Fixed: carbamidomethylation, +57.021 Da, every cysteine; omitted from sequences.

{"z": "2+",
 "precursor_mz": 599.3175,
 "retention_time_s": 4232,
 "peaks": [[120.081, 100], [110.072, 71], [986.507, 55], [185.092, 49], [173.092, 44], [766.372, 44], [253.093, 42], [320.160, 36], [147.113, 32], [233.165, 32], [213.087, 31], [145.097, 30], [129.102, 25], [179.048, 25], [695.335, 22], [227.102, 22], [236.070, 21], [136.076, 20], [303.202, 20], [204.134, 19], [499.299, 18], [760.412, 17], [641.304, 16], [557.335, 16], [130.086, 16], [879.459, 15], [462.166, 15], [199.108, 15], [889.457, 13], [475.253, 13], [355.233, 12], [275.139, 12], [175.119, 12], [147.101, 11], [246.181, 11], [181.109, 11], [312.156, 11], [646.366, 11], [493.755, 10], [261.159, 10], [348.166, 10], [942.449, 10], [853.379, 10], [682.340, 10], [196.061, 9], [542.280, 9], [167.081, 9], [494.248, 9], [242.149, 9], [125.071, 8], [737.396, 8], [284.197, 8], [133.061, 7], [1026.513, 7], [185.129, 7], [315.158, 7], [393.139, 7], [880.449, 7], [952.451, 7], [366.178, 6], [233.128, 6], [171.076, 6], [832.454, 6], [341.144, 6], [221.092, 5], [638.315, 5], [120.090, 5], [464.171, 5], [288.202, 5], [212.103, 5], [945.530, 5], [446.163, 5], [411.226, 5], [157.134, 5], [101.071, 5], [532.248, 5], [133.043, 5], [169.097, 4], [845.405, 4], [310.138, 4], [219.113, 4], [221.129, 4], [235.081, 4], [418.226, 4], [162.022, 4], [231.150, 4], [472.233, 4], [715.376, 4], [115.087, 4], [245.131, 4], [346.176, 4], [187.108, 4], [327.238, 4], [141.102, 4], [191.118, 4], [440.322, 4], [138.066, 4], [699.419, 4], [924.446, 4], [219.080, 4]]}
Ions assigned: immonium H = 110.072, immonium F = 120.081, y1-18 = 129.102, y1-17 = 130.086, y1 = 147.113, b2-18 = 235.081, int(IGA) = 242.149, y2 = 246.181, b2 = 253.093, int(PDV) = 312.156, y3-18 = 327.238, b3-18 = 348.166, b3 = 366.178, int(PDVV) = 411.226, y5 = 557.335, b6 = 641.304, y8 = 832.454, b8 = 853.379, y9 = 945.530, b9 = 952.451
Leading candidate: HDIGAFPDVVK [high]
Mods: none
Precursor error: +1.2 ppm
Explained intensity: 30%
Bond coverage: 6 of 10
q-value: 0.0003
Taxon: Chlamydomonas reinhardtii
Probably co-isolated: TAFIAGYGDVGK, 2+, precursor 599.81. Ions: b2 = 173.092, y2 = 204.134, y3 = 303.202, b3 = 320.160, y4 = 418.226, y5 = 475.253, y6 = 638.315, y7 = 695.335, y8 = 766.372, y9 = 879.459

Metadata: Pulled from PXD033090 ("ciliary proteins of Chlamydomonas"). Sample source (organism): Chlamydomonas reinhardtii. Experimental condition: strain: 21gr (CC-1690, mt+); genotype: wild type; material: cilia. Protease for the digest: trypsin. Mass spectrometer Q Exactive HF, fragmentation HCD.